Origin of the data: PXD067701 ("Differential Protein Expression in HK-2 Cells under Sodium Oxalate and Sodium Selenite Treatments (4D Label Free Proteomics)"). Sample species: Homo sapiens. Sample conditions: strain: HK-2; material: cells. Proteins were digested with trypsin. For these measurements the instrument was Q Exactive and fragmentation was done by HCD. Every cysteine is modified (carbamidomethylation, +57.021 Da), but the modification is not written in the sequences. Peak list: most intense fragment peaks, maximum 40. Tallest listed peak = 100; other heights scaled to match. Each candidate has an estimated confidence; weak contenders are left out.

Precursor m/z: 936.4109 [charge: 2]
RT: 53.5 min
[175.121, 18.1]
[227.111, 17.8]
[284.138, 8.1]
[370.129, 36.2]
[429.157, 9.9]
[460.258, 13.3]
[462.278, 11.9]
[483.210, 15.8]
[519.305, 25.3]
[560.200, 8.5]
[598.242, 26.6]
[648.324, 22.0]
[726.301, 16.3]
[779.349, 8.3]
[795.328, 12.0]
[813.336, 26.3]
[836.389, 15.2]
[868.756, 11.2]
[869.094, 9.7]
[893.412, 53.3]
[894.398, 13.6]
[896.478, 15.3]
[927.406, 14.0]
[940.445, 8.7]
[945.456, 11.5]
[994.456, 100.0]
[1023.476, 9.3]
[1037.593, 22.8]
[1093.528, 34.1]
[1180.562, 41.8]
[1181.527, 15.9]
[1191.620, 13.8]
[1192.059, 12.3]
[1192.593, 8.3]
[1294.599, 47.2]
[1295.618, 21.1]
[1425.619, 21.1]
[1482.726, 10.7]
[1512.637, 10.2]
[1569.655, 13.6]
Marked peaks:
175.121 y(1)
460.258 y(4)
648.324 y(6)
779.349 y(7)
836.389 y(8)
893.412 y(9)
994.456 y(10)
1093.528 y(11)
1180.562 y(12)
1294.599 y(13)
1425.619 y(14)
429.157 b(6)-H2O
560.200 b(7)-H2O
927.406 parent-H2O++
Call: GGGMGSMNSVTGGMGMGLDR (prob. 99%)
Modified residues: none; Elemental formula: C71H122N24O27S4; Precursor mass error: +14.9 ppm; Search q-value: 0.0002; Neutral mass: 1870.807 Da; Termini: one end was not made by the enzyme; Order not shown by the fragments: G1-S6, G15-M16, G17-D19